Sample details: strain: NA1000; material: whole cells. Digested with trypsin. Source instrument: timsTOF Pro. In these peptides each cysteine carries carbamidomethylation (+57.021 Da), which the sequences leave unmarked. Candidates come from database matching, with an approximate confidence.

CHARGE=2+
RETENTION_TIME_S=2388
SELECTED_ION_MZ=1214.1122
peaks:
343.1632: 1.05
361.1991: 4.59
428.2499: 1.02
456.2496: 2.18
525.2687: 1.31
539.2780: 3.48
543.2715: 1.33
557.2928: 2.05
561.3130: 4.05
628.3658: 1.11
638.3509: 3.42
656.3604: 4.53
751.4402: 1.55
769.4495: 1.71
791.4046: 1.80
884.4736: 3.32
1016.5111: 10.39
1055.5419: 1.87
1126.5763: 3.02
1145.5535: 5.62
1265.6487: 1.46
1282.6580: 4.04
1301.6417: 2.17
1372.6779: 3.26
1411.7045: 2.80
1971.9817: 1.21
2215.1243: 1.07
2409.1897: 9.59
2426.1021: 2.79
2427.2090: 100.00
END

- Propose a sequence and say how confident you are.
  LDGAVTVLDGNAGVEPQTETVWR (almost certain)

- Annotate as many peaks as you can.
  DGAV internal at 343.1632, y2 at 361.1991, a5 at 428.2499, b5 at 456.2496, b6-H2O at 539.2780, b6 at 557.2928, y4 at 561.3130, a7 at 628.3658, b7-H2O at 638.3509, b7 at 656.3604, b8-H2O at 751.4402, b8 at 769.4495, y6 at 791.4046, b9 at 884.4736, y8 at 1016.5111, b11 at 1055.5419, b12 at 1126.5763, y9 at 1145.5535, b14-NH3 at 1265.6487, b14 at 1282.6580, y11 at 1301.6417, y12 at 1372.6779, b15 at 1411.7045, y18 at 1971.9817, p at 2427.2090

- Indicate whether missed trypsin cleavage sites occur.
  No, none.

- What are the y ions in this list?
  y2, y4, y6, y8, y9, y11, y12 and y18.

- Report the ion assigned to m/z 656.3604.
  That's b7 at m/z 656.3604, in other words the first 7 residues (LDGAVTV), charge 1+.